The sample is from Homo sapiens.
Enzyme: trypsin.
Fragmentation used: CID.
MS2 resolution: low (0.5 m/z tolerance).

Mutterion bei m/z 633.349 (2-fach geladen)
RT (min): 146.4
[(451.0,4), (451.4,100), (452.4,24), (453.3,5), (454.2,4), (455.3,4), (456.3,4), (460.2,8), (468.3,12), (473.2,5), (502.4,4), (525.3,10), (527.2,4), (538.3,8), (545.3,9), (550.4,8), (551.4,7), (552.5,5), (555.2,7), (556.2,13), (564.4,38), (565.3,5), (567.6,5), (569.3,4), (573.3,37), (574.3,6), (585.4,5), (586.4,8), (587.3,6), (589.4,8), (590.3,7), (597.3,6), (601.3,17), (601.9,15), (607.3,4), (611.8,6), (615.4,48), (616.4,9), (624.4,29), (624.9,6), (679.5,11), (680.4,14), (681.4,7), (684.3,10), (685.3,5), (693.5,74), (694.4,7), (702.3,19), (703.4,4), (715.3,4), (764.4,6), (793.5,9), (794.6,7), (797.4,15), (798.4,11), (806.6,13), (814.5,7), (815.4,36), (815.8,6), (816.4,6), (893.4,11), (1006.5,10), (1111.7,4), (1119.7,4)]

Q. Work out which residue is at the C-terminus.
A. It is lysine (K).

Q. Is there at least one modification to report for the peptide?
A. Yes. The peptide carries the following: a TMTpro tag on K8.

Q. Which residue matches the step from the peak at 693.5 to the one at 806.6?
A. The residue mass of leucine or isoleucine (L/I) is 113.1, which matches the gap of 113.1.

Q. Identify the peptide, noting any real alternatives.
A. SEDQIELK(tmtpro)
Assignment confidence: confident, 99%
Alternatives: none found

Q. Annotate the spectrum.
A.
y1	451.4
y2	564.4
y3	693.5
y4	806.6
y6²⁺	525.3
b4	460.2
b5	573.3
b6	702.3
b7	815.4
b5-H2O	555.2
b5-NH3	556.2
b6-H2O	684.3
b7-H2O	797.4
a5	545.3
prec-H2O²⁺	624.4
y1 isotope	452.4
y2 isotope	565.3
b5 isotope	574.3
y3 isotope	694.4
b6 isotope	703.4